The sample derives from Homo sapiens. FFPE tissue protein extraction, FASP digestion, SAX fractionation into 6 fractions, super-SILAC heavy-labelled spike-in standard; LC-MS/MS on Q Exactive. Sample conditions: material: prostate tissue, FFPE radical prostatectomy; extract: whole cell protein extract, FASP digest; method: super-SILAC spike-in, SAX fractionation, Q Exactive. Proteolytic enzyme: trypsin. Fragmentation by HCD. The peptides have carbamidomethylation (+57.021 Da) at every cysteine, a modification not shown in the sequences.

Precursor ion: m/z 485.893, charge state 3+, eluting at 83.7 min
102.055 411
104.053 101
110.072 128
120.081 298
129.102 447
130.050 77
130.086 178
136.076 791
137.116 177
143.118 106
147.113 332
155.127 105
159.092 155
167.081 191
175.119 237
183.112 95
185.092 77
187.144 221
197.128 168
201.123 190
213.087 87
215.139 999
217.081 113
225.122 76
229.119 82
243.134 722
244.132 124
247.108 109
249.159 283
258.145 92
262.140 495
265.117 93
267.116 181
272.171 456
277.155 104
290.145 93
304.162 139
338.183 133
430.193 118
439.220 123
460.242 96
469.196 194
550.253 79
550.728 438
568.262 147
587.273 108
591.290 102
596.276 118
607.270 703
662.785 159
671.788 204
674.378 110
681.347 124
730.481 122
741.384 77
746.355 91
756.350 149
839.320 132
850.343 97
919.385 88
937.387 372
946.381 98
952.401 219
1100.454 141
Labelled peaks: y1 (147.113); y2 (262.140); y8 (937.387); y8^2 (469.196); y9 (1100.454); y9^2 (550.728); y10^2 (607.270); y11^2 (671.788); b2 (243.134); b7^2 (439.220); y1-H2O (129.102); y1-NH3 (130.086); y2-H2O (244.132); y11-H2O^2 (662.785); b2-H2O (225.122); a2 (215.139); internal-LY-CO (249.159); internal-LY (277.155); E immonium (102.055); Y immonium (136.076)
Proposed peptides: {"LELYSN[Deamidated]RDSDDK": 0.99}
Formula: C60H94N16O26
Calculated monoisotopic mass: 1454.6525 Da
Cleavages seen: 7 of 11
Protein: Transmembrane 9 superfamily member 4 (TM9SF4, Q92544)
Position in protein: 144-155
Neutral mass: 1454.657 Da
Order taken from the database: S5-R7, D8-D10